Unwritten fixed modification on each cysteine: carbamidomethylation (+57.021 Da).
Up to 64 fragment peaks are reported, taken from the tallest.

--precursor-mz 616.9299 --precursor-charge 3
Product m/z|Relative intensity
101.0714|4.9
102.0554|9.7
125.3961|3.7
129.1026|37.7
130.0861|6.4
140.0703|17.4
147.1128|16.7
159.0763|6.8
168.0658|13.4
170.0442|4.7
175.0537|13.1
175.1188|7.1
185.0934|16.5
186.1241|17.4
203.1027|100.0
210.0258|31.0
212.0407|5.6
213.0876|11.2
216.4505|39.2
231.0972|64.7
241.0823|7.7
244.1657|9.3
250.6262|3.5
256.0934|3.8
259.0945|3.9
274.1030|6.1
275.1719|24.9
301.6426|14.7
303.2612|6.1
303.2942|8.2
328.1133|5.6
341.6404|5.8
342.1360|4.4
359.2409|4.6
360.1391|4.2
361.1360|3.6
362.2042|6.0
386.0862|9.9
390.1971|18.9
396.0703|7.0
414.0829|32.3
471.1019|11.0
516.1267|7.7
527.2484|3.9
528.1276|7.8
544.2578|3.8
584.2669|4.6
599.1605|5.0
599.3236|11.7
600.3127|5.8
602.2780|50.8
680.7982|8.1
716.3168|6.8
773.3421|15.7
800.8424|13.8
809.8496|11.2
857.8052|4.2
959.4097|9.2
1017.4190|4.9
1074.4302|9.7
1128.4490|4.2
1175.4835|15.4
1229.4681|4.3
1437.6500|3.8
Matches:
* TEEEGKTDGEGNPDDGAK (99%)
Error: +1.2 ppm | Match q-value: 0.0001 | From protein: Sodium channel regulatory subunit beta-2 (SCN2B, O60939) | Species: Homo sapiens
Marked peaks: 102.0554 immonium E, 129.1026 y(1)-H2O, 130.0861 y(1)-NH3, 147.1128 y(1), 186.1241 int GK, 203.1027 a(2), 213.0876 b(2)-H2O, 231.0972 b(2), 241.0823 int EE-H2O, 256.0934 int TDG-H2O, 259.0945 int EE, 274.1030 int TDG, 275.1719 y(3), 301.6426 y(6)++, 328.1133 int PDD, 342.1360 b(3)-H2O, 360.1391 b(3), 390.1971 y(4), 584.2669 y(6)-H2O, 602.2780 y(6), 680.7982 y(14)++, 716.3168 y(7), 773.3421 y(8), 800.8424 y(16)-H2O++, 809.8496 y(16)++, 959.4097 y(10), 1074.4302 y(11), 1175.4835 y(12)

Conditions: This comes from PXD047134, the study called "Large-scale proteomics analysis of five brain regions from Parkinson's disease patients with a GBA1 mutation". Sample organism: Homo sapiens. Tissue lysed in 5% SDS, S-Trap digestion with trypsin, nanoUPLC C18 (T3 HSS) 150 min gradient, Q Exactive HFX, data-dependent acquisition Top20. Experimental condition: material: brain tissue; clinical group: control. Protease used: trypsin. Fragmentation was carried out by HCD.